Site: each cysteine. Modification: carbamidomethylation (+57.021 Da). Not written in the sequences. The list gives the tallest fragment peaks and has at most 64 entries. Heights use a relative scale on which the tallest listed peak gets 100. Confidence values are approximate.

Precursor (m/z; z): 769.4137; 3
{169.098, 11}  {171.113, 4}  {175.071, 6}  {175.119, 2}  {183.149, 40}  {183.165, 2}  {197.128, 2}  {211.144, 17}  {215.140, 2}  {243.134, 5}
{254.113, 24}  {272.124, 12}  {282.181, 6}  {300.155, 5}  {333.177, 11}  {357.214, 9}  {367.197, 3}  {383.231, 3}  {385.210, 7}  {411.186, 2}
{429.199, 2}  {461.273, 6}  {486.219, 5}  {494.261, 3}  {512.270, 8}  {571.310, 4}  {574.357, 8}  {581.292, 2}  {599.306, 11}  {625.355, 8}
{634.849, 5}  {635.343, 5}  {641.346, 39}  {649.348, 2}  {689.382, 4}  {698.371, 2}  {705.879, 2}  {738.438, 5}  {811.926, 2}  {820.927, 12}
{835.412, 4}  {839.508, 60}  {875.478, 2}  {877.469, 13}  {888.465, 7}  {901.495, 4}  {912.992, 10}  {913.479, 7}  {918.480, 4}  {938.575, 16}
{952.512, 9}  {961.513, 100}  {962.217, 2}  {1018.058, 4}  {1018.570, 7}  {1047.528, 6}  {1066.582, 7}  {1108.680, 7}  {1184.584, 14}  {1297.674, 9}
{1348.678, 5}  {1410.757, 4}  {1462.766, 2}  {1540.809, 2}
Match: SSPLPALTEIIHEQTDIKGEK [99%]
Mods: none
Elemental formula: C101H168N26O35
Intensity explained: 64%
Bond coverage: 15 of 20
Residues the ladder does not order: T8-E9, Q14-T15, G19-K21
Fragment matches: PA internal = 169.098, b(2) = 175.071, PL-CO internal = 183.149, LT-H2O internal = 197.128, PL internal = 211.144, LT internal = 215.140, EI internal = 243.134, b(3)-H2O = 254.113, b(3) = 272.124, LPA internal = 282.181, y(3) = 333.177, a(4) = 357.214, b(4)-H2O = 367.197, PALT internal = 383.231, b(4) = 385.210, y(4) = 461.273, PALTE internal = 512.270, y(5) = 574.357, PALTEI internal = 625.355, y(11)^2+ = 649.348, y(6) = 689.382, y(12)^2+ = 705.879, y(14)-H2O^2+ = 811.926, y(14)^2+ = 820.927, y(15)^2+ = 877.469, y(16)^2+ = 912.992, y(8) = 918.480, y(17)-H2O^2+ = 952.512, y(17)^2+ = 961.513, y(18)^2+ = 1018.058, y(9) = 1047.528, y(19)^2+ = 1066.582, y(10) = 1184.584, y(11) = 1297.674, y(12) = 1410.757

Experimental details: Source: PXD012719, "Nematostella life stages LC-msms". The origin of the sample is Nematostella vectensis. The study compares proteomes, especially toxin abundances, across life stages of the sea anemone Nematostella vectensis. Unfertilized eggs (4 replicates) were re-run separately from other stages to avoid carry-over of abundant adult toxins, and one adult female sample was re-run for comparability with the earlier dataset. Digested with trypsin. Mass spectrometer Q Exactive, fragmentation HCD.